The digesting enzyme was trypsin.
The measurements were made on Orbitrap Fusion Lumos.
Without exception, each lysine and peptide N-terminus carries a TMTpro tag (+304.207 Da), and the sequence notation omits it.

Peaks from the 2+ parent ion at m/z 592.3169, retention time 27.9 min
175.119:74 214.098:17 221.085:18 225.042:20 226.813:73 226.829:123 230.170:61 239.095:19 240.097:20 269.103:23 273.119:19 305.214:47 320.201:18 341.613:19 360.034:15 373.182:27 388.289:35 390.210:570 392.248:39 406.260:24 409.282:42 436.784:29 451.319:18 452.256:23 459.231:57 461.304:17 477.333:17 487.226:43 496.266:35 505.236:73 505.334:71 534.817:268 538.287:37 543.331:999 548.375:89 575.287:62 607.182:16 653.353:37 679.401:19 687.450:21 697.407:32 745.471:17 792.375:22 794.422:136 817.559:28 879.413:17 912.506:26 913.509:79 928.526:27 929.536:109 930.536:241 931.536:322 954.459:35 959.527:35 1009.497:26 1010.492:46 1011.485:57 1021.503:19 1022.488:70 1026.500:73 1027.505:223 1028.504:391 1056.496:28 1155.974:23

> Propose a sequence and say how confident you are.
1) SISSN(+0.98)GGTR [0.95]

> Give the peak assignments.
[(390.21, "y4"), (794.42, "b5"), (175.12, "y1"), (505.24, "y5"), (505.33, "b2"), (305.21, "tag ion"), (487.23, "y5-H2O"), (392.25, "b1"), (373.18, "y4-NH3"), (1009.50, "b8"), (792.38, "y8"), (679.40, "b4"), (477.33, "a2")]

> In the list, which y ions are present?
y1, y4, y5 and y8.

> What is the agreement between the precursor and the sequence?
From the calculated m/z, 592.3155, an error of +2.3 ppm follows.